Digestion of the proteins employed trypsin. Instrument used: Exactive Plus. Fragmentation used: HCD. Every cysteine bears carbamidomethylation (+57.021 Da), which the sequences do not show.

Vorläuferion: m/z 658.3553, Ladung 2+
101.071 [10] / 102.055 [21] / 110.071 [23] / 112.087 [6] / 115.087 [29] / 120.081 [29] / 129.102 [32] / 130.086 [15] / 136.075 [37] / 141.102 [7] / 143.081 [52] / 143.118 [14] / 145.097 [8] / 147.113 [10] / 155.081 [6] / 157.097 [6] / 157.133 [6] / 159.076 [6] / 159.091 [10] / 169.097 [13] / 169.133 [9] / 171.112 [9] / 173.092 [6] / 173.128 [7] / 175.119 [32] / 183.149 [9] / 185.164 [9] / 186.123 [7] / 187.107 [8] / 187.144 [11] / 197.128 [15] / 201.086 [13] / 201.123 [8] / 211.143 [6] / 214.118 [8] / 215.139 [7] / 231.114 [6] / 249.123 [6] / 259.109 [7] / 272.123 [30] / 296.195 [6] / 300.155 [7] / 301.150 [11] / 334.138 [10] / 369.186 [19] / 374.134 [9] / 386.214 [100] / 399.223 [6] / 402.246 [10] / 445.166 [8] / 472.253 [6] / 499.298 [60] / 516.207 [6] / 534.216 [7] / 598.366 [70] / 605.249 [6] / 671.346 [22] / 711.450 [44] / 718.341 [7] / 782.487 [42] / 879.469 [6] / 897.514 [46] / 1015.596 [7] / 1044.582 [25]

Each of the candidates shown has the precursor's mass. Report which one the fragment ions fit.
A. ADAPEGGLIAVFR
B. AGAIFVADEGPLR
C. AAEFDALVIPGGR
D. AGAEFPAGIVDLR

C
b and y ion matches: 1 for A, 1 for B, 12 for C and 1 for D.

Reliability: confident, 99%
Matched peaks:
* 102.055 = immonium E
* 112.087 = immonium R-NH3
* 115.087 = a2
* 120.081 = immonium F
* 143.081 = b2
* 155.081 = internal PG
* 173.092 = internal AE-CO
* 175.119 = y1
* 183.149 = internal IP-CO
* 201.086 = internal AE
* 211.143 = internal IP
* 272.123 = b3
* 300.155 = internal DAL
* 334.138 = internal FDA
* 369.186 = y4-NH3
* 386.214 = y4
* 399.223 = internal DALV
* 499.298 = y5
* 516.207 = b5-H2O
* 534.216 = b5
* 598.366 = y6
* 711.450 = y7
* 718.341 = b7
* 782.487 = y8
* 897.514 = y9
* 1044.582 = y10